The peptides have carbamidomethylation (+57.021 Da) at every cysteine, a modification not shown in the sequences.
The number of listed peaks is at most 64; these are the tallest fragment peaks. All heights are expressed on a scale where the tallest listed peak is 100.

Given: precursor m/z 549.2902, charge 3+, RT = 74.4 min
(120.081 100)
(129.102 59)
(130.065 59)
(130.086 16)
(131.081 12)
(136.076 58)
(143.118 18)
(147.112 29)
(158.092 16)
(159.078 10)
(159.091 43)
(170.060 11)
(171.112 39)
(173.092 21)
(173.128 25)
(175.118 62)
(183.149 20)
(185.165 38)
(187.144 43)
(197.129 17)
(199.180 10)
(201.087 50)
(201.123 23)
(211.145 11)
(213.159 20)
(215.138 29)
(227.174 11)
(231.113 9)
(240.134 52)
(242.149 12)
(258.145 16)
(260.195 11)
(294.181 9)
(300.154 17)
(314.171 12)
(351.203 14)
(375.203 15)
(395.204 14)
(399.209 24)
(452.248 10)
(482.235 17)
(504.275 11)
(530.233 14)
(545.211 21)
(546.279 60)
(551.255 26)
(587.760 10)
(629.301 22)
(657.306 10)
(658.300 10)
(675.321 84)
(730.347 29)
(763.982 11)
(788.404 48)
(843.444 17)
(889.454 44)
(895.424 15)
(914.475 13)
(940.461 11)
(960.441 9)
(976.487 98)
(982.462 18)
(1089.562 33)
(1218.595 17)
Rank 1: GSLVAELSTIEFSHR (high, 99%)
Mods: none
Formula: C72H116N20O24
Theoretical neutral mass: 1644.8471 Da
Precursor mass error: +1.0 ppm
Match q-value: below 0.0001
From protein: Dynein axonemal intermediate chain 2 (JEQ12_002403, A0A6P3TLF9)
Residues: 249-263
Labelled peaks: 120.08 = imm(F), 158.09 = y1-NH3, 175.12 = y1, 240.13 = b3-H2O, 258.15 = b3, 300.15 = internal VAE, 314.17 = internal AEL, 399.21 = y3, 546.28 = y4, 657.31 = y5-H2O, 658.30 = y5-NH3, 675.32 = y5, 788.40 = y6, 889.45 = y7, 976.49 = y8, 1089.56 = y9, 1218.60 = y10

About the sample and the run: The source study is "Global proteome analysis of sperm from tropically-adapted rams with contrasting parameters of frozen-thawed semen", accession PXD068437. The biological source of the sample is Ovis aries. Sample details: strain: hair sheep. The digesting enzyme was trypsin. Analysis was carried out on Q Exactive Plus.